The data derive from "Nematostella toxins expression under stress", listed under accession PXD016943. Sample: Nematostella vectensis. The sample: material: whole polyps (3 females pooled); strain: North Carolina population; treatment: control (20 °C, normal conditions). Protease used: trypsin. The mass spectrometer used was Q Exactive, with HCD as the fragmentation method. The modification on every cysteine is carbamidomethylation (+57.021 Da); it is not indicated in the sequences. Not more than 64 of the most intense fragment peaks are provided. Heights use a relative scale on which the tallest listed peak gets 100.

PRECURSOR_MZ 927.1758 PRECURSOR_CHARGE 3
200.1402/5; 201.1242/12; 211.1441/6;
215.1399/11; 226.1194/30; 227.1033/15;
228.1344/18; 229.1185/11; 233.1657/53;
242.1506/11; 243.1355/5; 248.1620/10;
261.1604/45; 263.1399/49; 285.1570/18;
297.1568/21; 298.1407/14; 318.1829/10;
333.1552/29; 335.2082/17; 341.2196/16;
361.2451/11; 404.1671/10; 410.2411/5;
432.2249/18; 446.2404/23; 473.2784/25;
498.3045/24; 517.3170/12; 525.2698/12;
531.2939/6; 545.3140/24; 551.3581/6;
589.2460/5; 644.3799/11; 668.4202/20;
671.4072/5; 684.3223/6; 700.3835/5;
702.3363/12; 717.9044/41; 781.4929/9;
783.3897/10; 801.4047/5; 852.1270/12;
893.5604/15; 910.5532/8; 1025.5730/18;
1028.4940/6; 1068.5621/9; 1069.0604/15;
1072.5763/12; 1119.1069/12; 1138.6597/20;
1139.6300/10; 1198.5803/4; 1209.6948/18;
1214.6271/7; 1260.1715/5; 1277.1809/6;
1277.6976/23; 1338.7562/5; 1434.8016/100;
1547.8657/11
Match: IFGQVVGDVDTTLPQALDELGIHLTK
How sure: 99%
Other candidates: n/a
Mods: none
Formula: C125H203N31O40
Matched intensity: 69%
Bonds covered: 16 of 25
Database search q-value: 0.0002
Protein: 116 kDa U5 small nuclear ribonucleoprotein component (NEMVEDRAFT_v1g189775, A7SGZ8)
Position in protein: 383-408
Order taken from the database: I1-F2, G7-T12, P14-Q15, G21-I22, T25-K26
Explained peaks: internal QV-CO (200.1402) | internal LD-CO (201.1242) | internal LP (211.1441) | internal TL (215.1399) | internal PQ (226.1194) | internal QV (228.1344) | internal LD (229.1185) | a(2) (233.1657) | internal EL (243.1355) | y(2) (248.1620) | b(2) (261.1604) | internal GQV (285.1570) | internal PQA (297.1568) | b(3) (318.1829) | internal FGQ (333.1552) | y(3) (361.2451) | internal LPQA (410.2411) | internal FGQV (432.2249) | b(4) (446.2404) | y(4) (498.3045) | a(5) (517.3170) | internal PQALD (525.2698) | b(5) (545.3140) | b(6) (644.3799) | y(6) (668.4202) | y(13)(2+) (717.9044) | y(7) (781.4929) | y(8) (910.5532) | y(9) (1025.5730) | y(20)(2+) (1068.5621) | y(20)(2+) isotope (1069.0604) | y(10) (1138.6597) | y(11) (1209.6948) | b(12)-H2O (1214.6271) | y(24)(2+) (1260.1715) | y(13) (1434.8016) | y(14) (1547.8657)